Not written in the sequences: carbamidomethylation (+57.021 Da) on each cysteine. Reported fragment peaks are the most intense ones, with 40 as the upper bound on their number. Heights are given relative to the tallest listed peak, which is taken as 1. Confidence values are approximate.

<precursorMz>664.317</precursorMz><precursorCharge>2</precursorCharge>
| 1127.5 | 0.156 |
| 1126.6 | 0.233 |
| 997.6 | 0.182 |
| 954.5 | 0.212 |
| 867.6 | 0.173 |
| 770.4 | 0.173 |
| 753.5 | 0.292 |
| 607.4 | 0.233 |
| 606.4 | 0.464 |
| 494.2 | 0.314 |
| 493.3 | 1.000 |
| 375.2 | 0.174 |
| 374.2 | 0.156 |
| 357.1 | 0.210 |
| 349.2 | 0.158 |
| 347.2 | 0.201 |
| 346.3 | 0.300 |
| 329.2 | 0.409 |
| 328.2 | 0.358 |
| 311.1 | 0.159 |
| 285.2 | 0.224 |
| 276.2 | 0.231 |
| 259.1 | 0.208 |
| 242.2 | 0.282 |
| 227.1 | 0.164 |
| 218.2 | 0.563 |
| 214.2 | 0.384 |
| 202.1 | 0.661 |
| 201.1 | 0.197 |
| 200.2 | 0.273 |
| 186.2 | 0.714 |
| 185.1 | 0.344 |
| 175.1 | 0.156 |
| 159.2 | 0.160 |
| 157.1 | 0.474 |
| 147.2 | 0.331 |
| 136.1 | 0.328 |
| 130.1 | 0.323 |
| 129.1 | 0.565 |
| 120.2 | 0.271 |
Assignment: SNGDSNFIFQAK
Estimated probability: 99%
Molecular formula: C58H86N16O20 | Explained intensity: 65% | Precursor neutral mass: 1326.619 Da
Identified fragments:
m/z 120.2: immonium F
m/z 129.1: y1-H2O
m/z 147.2: y1
m/z 185.1: b2-NH3
m/z 200.2: y2-H2O
m/z 202.1: b2
m/z 218.2: y2
m/z 242.2: b3-NH3
m/z 259.1: b3
m/z 328.2: y3-H2O
m/z 329.2: y3-NH3
m/z 346.3: y3
m/z 357.1: b4-NH3
m/z 374.2: b4
m/z 493.3: y4
m/z 494.2: y4+i
m/z 606.4: y5
m/z 607.4: y5+i
m/z 753.5: y6
m/z 867.6: y7
m/z 954.5: y8
m/z 1126.6: y10
m/z 1127.5: y10+i

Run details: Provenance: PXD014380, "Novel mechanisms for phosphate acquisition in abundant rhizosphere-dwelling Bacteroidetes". The sample was prepared from Flavobacterium sp. 316. Sample details: strain: DSM2064 (UW101); treatment: phosphate replete; dose: 1.4 mM KH2PO4; medium: Minimal A medium with glucose. Peptides were produced with trypsin as the protease. Note that the instrument was Orbitrap Fusion ETD. The fragment scans are low resolution (about ±0.5 m/z).